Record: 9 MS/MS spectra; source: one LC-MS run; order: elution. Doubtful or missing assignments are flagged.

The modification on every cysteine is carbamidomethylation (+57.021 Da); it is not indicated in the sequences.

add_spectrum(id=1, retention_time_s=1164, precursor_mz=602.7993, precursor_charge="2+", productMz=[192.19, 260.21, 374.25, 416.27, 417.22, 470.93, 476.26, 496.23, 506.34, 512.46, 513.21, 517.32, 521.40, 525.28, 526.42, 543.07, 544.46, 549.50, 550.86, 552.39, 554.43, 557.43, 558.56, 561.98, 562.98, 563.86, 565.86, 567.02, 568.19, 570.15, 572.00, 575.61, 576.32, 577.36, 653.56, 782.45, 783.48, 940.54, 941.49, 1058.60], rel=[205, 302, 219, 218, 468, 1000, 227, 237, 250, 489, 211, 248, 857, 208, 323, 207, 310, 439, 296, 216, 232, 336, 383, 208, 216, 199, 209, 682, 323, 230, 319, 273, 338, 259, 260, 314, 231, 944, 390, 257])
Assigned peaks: {"260.21": "y2", "470.93": "y8 2+", "521.40": "y9 2+", "525.28": "y4", "552.39": "b5", "653.56": "y5", "782.45": "y6", "940.54": "y8", "941.49": "y8 isotope", "1058.60": "b9"}
Peptide: YTGTEQQHLK
Confidence in the match: 0.95
Modifications: none; Molecular formula: C52H81N15O18; Theoretical neutral mass: 1203.5884 Da; Error: -3.6 ppm; Intensity explained: 35%; Bonds covered: 7 of 9; Protein: Ornithine carbamoyltransferase, catabolic (arcB, Q88P53); Species: Pseudomonas putida; Neutral mass: 1203.584 Da

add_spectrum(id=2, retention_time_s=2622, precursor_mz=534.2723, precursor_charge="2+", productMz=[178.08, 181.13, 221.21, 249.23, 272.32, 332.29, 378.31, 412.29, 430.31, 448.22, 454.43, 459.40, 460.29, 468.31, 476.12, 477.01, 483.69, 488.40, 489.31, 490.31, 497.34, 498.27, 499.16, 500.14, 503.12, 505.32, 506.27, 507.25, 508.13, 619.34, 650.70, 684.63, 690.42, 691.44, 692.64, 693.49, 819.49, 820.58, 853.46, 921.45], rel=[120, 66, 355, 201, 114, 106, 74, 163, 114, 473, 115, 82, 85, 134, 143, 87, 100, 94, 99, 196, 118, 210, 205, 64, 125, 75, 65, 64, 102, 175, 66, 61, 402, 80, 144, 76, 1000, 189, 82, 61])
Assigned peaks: {"221.21": "a2", "249.23": "b2", "378.31": "b3", "483.69": "y8 2+", "490.31": "y4", "619.34": "y5", "690.42": "y6", "691.44": "y6 isotope", "819.49": "y7", "820.58": "y7 isotope", "921.45": "b8"}
Peptide: TFEAEPFVK
Confidence in the match: 0.98
Modifications: none; Molecular formula: C51H74N10O15; Theoretical neutral mass: 1066.5335 Da; Error: -3.2 ppm; Intensity explained: 45%; Bonds covered: 6 of 8; Protein: Signal recognition particle receptor FtsY (ftsY, Q88CR9); Species: Pseudomonas putida; Neutral mass: 1066.530 Da

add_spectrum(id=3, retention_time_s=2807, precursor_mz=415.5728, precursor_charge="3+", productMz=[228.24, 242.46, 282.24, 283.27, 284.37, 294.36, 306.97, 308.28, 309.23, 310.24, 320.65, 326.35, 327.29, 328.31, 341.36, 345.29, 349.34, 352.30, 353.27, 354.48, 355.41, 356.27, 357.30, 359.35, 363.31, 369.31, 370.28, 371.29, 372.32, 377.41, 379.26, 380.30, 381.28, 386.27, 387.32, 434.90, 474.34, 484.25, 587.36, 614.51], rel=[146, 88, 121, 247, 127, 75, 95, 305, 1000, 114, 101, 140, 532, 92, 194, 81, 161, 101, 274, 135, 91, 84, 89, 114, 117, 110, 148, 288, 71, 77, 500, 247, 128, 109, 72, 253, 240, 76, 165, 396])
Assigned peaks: nothing assigned
Peptide: no confident match
Neutral mass: 1243.697 Da

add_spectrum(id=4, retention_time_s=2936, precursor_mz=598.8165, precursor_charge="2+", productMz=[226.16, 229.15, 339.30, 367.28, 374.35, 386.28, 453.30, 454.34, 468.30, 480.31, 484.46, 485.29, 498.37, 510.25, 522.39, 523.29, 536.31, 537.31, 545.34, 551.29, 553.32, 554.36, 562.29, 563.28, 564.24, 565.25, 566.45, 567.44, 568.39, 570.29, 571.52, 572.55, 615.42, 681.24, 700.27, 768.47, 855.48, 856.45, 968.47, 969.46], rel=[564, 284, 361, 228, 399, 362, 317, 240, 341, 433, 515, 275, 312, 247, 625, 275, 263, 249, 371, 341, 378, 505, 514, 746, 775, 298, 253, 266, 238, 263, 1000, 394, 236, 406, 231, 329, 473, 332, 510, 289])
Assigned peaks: {"229.15": "b2", "564.24": "y4-H2O", "565.25": "y4-H2O isotope", "615.42": "b6", "681.24": "y5", "768.47": "y6", "855.48": "y7", "856.45": "y7 isotope", "968.47": "y8", "969.46": "y8 isotope"}
Peptide: VEISSVPFYR
Confidence in the match: 0.95
Modifications: none; Molecular formula: C56H85N13O16; Theoretical neutral mass: 1195.6237 Da; Error: -4.4 ppm; Intensity explained: 25%; Bonds covered: 5 of 9; Protein: Peptidase C39 family protein (PP_2447, Q88K45); Species: Pseudomonas putida; Neutral mass: 1195.618 Da

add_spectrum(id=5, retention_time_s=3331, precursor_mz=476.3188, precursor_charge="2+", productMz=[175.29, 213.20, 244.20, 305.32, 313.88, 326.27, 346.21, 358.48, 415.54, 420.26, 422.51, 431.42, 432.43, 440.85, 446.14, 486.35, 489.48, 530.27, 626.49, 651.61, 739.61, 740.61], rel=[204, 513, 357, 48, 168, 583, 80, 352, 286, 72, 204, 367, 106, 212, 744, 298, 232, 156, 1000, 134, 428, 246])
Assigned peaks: {"175.29": "y1", "213.20": "b2", "313.88": "y5 2+", "326.27": "b3", "420.26": "y7 2+", "626.49": "y5", "739.61": "y6", "740.61": "y6 isotope"}
Peptide: LVLPLLQR
Confidence in the match: 0.80
Other contenders: none of these 0.20
Neutral mass: 950.623 Da

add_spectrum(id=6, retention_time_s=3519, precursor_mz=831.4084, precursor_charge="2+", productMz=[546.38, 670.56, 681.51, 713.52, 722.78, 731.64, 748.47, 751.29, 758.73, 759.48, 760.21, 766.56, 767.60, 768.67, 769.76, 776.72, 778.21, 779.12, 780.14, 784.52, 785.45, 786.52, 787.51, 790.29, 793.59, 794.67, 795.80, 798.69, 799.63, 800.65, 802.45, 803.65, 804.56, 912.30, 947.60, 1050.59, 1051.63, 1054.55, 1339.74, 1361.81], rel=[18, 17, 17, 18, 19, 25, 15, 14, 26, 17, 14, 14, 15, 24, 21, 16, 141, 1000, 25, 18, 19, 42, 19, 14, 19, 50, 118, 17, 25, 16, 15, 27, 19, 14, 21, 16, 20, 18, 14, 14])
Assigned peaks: nothing assigned
Peptide: no peptide assigned
Neutral mass: 1660.802 Da

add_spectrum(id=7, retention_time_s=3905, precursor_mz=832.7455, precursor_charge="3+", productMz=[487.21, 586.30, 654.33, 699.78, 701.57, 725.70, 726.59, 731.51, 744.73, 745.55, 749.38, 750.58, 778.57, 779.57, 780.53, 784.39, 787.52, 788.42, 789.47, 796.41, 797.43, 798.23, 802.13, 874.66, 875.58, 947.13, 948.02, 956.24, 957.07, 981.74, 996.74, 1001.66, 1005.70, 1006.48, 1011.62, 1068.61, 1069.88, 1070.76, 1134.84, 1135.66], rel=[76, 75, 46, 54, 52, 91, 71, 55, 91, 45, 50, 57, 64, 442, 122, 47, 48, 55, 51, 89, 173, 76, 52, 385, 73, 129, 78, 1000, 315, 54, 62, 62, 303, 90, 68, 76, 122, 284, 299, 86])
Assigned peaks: {"487.21": "b4", "586.30": "b5", "731.51": "y7", "749.38": "b6", "874.66": "y16 2+", "956.24": "y17 2+", "1005.70": "y18 2+", "1069.88": "y19 2+", "1134.84": "y20 2+"}
Peptide: DIEEVYTPFGHADYQTIVASIK
Confidence in the match: 0.90
Modifications: none; Molecular formula: C114H170N26O37; Theoretical neutral mass: 2495.2220 Da; Error: -2.9 ppm; Intensity explained: 43%; Bonds covered: 6 of 21; Protein: Urea ABC transporter, periplasmic protein (urtA, Q88DI4); Species: Pseudomonas putida; Neutral mass: 2495.215 Da

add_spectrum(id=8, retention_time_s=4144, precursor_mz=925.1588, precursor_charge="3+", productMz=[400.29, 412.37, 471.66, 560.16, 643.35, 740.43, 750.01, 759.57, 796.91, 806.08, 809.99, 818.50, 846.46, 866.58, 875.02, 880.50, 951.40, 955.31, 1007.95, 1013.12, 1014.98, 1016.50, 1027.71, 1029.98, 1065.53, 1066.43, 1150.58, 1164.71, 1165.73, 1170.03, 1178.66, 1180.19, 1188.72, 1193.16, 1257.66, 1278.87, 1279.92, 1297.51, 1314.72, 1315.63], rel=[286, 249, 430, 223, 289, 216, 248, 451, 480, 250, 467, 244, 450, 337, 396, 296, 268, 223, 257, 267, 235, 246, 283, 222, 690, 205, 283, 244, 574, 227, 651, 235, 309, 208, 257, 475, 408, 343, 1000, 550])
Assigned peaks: {"400.29": "y4-H2O", "412.37": "b4", "643.35": "b6-NH3", "759.57": "b7", "1007.95": "y20 2+", "1029.98": "b20 2+", "1065.53": "y10", "1066.43": "y10 isotope", "1164.71": "y11", "1178.66": "b23 2+", "1257.66": "b25 2+"}
Peptide: KAPDFTVPAVLGNGEIVDSFNLASAIK
Confidence in the match: 0.90
Modifications: none; Molecular formula: C126H201N31O39; Theoretical neutral mass: 2772.4698 Da; Error: -5.5 ppm; Intensity explained: 27%; Bonds covered: 7 of 26; Protein: Thioredoxin peroxidase (tsaA, Q88NW9); Species: Pseudomonas putida; Neutral mass: 2772.455 Da

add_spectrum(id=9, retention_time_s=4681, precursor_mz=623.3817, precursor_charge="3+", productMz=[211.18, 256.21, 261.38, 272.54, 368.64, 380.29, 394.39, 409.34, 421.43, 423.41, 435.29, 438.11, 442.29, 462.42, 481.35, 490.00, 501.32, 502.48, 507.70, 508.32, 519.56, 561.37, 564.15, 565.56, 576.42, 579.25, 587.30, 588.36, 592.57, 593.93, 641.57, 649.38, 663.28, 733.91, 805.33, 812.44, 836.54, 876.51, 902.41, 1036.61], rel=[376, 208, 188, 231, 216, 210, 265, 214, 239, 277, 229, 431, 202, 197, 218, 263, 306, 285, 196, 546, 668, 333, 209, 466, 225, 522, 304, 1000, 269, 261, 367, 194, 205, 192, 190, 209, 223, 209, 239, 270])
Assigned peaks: nothing assigned
Peptide: none found
Neutral mass: 1867.123 Da

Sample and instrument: Sample species: Pseudomonas putida KT2440. Recorded for this sample: strain: KT2440; material: PHA granules; medium: M63 nitrogen-limited minimal medium with 15 mM sodium octanoate; time: 24 hours; extract: sucrose gradient granule isolation. Proteins were digested with trypsin. Mass spectrometer: LTQ Orbitrap Velos. Fragmentation method: CID. Fragment tolerance: 0.5 m/z.